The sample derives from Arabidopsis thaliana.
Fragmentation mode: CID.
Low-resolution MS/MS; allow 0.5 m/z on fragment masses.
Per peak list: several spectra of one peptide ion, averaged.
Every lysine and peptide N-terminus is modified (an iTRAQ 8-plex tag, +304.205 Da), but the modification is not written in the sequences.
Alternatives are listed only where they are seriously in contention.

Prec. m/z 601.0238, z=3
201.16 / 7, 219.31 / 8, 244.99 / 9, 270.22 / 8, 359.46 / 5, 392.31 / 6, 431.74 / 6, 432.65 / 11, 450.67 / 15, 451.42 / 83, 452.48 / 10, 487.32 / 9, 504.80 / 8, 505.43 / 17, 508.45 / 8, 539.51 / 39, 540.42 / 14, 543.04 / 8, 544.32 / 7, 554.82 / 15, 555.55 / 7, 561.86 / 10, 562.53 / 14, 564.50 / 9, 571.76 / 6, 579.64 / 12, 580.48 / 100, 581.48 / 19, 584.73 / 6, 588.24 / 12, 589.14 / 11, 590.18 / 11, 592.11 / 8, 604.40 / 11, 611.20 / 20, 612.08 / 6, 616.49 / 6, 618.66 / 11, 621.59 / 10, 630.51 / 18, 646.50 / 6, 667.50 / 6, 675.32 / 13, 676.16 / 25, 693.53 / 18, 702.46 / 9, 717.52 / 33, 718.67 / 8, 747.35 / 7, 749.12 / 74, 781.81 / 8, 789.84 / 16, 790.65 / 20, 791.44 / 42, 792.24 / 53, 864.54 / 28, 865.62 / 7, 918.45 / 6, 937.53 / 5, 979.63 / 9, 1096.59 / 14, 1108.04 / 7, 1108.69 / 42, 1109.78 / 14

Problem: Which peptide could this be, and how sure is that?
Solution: TVVLFDEIEK, 99%

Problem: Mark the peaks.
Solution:
451.42 y1+
452.48 y1+ iso1
487.32 b2-H2O+
505.43 b2+
543.04 y6++
554.82 b7++
562.53 y2-H2O+
580.48 y2+
581.48 y2+ iso1
604.40 b3+
676.16 b9++
693.53 y3+
717.52 b4+
718.67 b4+ iso1
864.54 b5+
865.62 b5+ iso1
937.53 y5+
979.63 b6+
1108.69 b7+
1109.78 b7+ iso1

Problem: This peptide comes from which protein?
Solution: Chaperone protein ClpD, chloroplastic (CLPD, P42762), residues 731 to 740; the same sequence is also encoded elsewhere (other genes: 1).